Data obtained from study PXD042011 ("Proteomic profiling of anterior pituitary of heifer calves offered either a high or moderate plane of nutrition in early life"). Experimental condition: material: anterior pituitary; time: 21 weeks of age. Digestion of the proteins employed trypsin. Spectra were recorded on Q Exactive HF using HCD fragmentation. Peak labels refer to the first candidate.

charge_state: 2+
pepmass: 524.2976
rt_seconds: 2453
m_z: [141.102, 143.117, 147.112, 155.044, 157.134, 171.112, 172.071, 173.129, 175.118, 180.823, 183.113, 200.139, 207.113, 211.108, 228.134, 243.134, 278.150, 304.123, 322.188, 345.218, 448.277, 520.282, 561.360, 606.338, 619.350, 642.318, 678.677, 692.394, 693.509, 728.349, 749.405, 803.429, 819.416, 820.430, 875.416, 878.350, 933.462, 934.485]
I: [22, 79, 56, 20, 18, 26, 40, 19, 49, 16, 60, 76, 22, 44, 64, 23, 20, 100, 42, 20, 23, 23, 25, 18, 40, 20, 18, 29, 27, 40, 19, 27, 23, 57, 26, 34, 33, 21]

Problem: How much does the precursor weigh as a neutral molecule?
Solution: 1046.581 Da. Working: subtract the proton mass 1.00728 from the m/z, then multiply by 2.

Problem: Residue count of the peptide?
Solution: A total of 9 residues.

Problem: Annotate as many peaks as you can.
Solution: 147.112 is y(1) +K | 448.277 is y(4) +TSL | 561.360 is y(5) +I | 692.394 is y(6) +M | 228.134 is b(2) +LN | 803.429 is y(7)-NH3 | 211.108 is b(2)-NH3 | 200.139 is a(2)

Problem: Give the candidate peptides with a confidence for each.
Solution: LNQMITSLK
ID confidence: 99%